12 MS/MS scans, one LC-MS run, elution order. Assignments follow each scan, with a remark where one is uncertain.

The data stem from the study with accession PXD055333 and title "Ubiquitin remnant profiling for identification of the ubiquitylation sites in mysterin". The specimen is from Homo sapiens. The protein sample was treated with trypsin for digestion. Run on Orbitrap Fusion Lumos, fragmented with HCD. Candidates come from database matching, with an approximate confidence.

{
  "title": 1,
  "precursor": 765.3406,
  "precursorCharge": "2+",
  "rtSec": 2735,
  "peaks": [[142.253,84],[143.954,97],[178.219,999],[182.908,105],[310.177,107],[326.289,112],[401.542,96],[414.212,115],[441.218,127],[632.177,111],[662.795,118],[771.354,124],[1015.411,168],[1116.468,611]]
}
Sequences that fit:
1. NGK(+114.04)TEDLGC(+57.02)MYK 0.90
Modifications: a diglycine remnant of ubiquitin on K3 and carbamidomethylation on C9 | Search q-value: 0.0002
Peak annotations:
1116.468	y9
1015.411	y8
441.218	y3
771.354	y6
414.212	b3
310.177	y2

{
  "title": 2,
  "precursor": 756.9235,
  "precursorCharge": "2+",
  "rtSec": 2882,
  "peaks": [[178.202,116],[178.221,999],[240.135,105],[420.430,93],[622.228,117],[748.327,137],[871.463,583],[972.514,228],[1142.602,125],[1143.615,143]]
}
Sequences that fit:
1. ISGLGLTPEQK(+114.04)QK 0.85
2. ISGLGLTPEQKQK(+114.04) 0.05
These differ only in where the modification sits.
Modifications: a diglycine remnant of ubiquitin on K11 | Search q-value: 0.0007
Peak annotations (top candidate):
871.463	y6
972.514	y7
1143.615	y9 isotope
1142.602	y9
240.135	b3-H2O

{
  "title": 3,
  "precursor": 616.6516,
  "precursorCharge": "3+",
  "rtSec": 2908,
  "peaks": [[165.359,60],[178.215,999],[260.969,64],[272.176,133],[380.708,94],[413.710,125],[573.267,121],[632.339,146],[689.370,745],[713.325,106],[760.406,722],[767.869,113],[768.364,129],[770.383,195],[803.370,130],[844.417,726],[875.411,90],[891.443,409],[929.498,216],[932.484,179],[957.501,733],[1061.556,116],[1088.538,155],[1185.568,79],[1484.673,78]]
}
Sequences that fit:
1. TRGEELTGLMAGSQK(+114.04)R 0.90
Modifications: a diglycine remnant of ubiquitin on K15 | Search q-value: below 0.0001
Peak annotations:
689.370	y5
957.501	b9
844.417	b8
760.406	y6
891.443	y7
1088.538	b10
632.339	y4
413.710	b8-H2O(2+)
573.267	b5
1061.556	y9
380.708	y6(2+)

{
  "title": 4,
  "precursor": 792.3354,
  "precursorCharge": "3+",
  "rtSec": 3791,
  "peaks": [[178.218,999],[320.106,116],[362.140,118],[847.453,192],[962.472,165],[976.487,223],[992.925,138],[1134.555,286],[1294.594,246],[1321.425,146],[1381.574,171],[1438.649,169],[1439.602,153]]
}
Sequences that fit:
1. MGMAC(+57.02)GLESGSC(+57.02)SAEDLK(+114.04)MAR 0.90
Modifications: carbamidomethylation on C5, carbamidomethylation on C12 and a diglycine remnant of ubiquitin on K18 | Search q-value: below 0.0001
Peak annotations:
1134.555	y9
1294.594	y10
976.487	y7
847.453	y6
1438.649	y12
992.925	y17(2+)
320.106	b3

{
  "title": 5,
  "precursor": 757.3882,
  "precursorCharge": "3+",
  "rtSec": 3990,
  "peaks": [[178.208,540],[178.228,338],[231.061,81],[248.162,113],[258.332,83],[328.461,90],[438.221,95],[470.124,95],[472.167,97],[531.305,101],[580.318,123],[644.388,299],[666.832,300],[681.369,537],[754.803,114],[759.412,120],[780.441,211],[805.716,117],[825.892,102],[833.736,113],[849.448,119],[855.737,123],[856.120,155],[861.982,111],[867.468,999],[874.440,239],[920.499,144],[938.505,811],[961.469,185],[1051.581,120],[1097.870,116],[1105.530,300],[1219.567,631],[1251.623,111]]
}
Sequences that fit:
1. RFNLIDDSSGNLASVTYK(+114.04)R 0.99
Modifications: a diglycine remnant of ubiquitin on K18 | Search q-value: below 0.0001
Peak annotations:
867.468	y6
938.505	y7
1219.567	b11
681.369	y4
666.832	b12(2+)
1105.530	b10
644.388	b5
874.440	b7
780.441	y5
961.469	b8
920.499	y7-H2O
580.318	y3
1051.581	y8
759.412	b6
849.448	y6-H2O
531.305	b4
231.061	int. DD

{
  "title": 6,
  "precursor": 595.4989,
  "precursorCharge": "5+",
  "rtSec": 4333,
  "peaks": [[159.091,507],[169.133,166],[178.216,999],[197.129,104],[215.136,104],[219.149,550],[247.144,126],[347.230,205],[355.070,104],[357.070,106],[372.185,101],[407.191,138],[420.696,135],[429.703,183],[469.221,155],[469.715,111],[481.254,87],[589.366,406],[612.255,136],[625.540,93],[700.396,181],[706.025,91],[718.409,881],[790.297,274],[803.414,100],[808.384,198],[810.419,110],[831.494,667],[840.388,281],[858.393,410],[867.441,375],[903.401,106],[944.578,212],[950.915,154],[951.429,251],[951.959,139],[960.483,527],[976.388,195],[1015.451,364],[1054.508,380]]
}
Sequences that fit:
1. FVIHC(+57.02)NSPVWGADKC(+57.02)EELLEK(+114.04)TVK 0.90
Modifications: carbamidomethylation on C5, carbamidomethylation on C15 and a diglycine remnant of ubiquitin on K21 | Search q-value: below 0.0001
Peak annotations:
718.409	y5
831.494	y6
219.149	a2
960.483	y15(2+)
159.091	W immonium
858.393	b7
589.366	y4
1054.508	b9
867.441	y14(2+)
1015.451	b17(2+)
840.388	b7-H2O
944.578	y7
347.230	y3
429.703	b7(2+)
700.396	y5-H2O
469.221	b8-H2O(2+)
950.915	b16(2+)
951.959	y15-NH3(2+)
420.696	b7-H2O(2+)
247.144	b2
469.715	b8-NH3(2+)
197.129	y4(3+)
372.185	int. EK(+114.04)
803.414	y12(2+)
706.025	y17(3+)

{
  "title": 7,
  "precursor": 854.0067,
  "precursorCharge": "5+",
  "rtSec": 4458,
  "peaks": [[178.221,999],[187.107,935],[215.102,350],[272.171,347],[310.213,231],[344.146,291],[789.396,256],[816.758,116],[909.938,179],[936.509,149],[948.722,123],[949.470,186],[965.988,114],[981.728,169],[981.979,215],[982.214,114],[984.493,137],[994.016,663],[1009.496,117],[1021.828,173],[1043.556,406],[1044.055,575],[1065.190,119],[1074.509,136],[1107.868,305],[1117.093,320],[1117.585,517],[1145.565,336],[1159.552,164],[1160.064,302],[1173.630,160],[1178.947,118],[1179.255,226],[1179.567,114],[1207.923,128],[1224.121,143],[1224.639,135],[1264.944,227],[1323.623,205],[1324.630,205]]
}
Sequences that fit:
1. DVEMGNSVIEENEMK(+114.04)KPYQLIAQDNETEKPIDSETK 0.75
2. DVEMGNSVIEENEMKK(+114.04)PYQLIAQDNETEKPIDSETK 0.10
These differ only in where the modification sits.
Peak annotations (top candidate):
187.107	a2
215.102	b2
1145.565	y28(3+)
1107.868	y27(3+)
1160.064	y20(2+)
344.146	b3
789.396	y7
1021.828	y25(3+)
1224.121	y21(2+)
965.988	y17(2+)

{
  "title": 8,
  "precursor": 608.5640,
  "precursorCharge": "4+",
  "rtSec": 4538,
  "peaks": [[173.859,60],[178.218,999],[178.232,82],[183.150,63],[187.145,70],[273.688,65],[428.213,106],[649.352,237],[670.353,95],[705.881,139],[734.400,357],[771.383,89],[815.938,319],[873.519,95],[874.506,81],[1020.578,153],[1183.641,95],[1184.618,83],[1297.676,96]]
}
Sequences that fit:
1. IAQDLEMYGINYFEIKNK(+114.04)K 0.50
2. IAQDLEMYGINYFEIK(+114.04)NKK 0.45
These differ only in where the modification sits.
Peak annotations (top candidate):
734.400	y11(2+)
815.938	y12(2+)
649.352	y9(2+)
1020.578	y7
705.881	y10(2+)
428.213	b4
1297.676	y9
873.519	y6
1183.641	y8
670.353	b6

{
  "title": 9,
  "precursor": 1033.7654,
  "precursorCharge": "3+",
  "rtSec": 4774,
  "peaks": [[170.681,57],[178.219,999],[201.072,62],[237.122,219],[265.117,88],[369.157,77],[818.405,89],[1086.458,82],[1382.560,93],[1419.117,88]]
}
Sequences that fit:
1. TYADYESVNEC(+57.02)MEGVC(+57.02)K(+114.04)MYEEHLK 0.60
Peak annotations:
237.122	a2
1382.560	y21(2+)
818.405	y6
265.117	b2

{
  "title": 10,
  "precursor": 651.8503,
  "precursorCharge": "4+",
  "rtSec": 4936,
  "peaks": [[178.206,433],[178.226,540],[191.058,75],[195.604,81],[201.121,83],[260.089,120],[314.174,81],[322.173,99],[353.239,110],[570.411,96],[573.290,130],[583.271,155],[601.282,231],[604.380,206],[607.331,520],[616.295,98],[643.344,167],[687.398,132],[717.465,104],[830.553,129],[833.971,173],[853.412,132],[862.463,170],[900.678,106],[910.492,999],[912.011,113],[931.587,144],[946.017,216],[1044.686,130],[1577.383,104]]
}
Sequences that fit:
1. EVSDGIIAPGYEEEALTILSK(+114.04)KK 0.45
2. EVSDGIIAPGYEEEALTILSKK(+114.04)K 0.40
These differ only in where the modification sits.
Peak annotations (top candidate):
910.492	y15(2+)
607.331	y15(3+)
601.282	b6
946.017	y16(2+)
604.380	y4
583.271	b6-H2O
931.587	y7
687.398	y11(2+)
1044.686	y8
573.290	a6
830.553	y6
260.089	int. SDG
717.465	y5
201.121	a2

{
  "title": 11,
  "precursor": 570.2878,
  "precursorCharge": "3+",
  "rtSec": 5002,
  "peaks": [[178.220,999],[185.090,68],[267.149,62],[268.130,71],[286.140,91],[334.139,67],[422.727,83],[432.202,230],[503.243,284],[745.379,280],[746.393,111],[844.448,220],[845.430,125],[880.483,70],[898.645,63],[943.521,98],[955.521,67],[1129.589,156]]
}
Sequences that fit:
1. (+42.01)-AATFFGEVVK(+114.04)APC(+57.02)R 0.99
Modifications: acetylation on the N-terminus, a diglycine remnant of ubiquitin on K10 and carbamidomethylation on C13 | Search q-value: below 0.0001
Peak annotations:
503.243	y4
745.379	y5
432.202	y3
844.448	y6
1129.589	y9
943.521	y7
286.140	b3
422.727	y6(2+)
268.130	b3-H2O
185.090	b2
334.139	int. FGE

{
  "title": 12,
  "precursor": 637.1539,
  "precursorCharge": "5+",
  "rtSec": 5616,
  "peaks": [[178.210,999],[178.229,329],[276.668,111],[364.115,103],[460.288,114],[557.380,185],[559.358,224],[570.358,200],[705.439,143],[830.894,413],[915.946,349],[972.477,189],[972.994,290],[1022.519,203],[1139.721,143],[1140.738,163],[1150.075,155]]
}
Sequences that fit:
1. RAFSEADMERPLQELGLVPSAVLIVAK(+114.04)K 0.55
Peak annotations:
830.894	b14(2+)
915.946	b16(2+)
559.358	y4
570.358	y10(2+)
972.477	b17(2+)
1139.721	y10
460.288	y3